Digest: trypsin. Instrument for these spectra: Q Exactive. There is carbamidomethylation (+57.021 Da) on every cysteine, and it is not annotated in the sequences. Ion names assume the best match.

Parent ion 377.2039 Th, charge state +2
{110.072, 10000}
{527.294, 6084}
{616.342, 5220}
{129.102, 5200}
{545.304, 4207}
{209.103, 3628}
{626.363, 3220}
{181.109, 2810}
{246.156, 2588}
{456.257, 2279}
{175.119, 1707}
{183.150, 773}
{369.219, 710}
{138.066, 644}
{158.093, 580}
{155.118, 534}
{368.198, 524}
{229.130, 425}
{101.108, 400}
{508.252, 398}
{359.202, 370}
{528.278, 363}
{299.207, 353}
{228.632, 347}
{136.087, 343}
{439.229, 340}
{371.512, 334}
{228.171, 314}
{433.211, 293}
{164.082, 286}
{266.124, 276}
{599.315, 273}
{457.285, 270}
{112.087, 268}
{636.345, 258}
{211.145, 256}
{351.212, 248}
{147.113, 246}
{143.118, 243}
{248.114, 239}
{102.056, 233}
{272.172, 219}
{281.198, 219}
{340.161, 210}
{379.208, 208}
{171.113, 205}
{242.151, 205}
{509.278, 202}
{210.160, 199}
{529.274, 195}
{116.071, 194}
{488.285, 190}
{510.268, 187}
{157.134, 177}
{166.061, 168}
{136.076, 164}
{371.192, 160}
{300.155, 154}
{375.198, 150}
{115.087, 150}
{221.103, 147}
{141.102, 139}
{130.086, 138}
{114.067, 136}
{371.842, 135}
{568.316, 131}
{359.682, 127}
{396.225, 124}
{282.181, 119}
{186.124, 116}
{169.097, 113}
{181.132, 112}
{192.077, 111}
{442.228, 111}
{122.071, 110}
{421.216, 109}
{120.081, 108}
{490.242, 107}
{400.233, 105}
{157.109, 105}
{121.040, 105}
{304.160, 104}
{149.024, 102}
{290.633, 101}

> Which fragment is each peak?
ion	m/z
imm. E	102.06
imm. H	110.07
imm. R-17	112.09
internal GI-28	143.12
y1-18	157.11
y1-17	158.09
internal GI	171.11
y1	175.12
a2	181.11
b2	209.10
y2-17	229.13
internal AGI	242.15
y2	246.16
b3-18	248.11
b3	266.12
internal GIE	300.16
a4	351.21
parent-18^2	368.20
internal AGIE	371.19
y3	375.20
b4	379.21
y4	488.29
b5-18	490.24
b5	508.25
y5-18	527.29
y5-17	528.28
y5	545.30
y6-17	599.32
y6	616.34

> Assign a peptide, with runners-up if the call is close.
HAGIEAR
Estimated probability: 0.99

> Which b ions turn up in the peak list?
b2, b3, b4 and b5.

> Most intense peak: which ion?
The peak at m/z 110.072 comes from imm. H, that is, the immonium ion of histidine.

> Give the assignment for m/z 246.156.
m/z 246.156 represents y2, namely the last 2 residues (AR), charge 1+.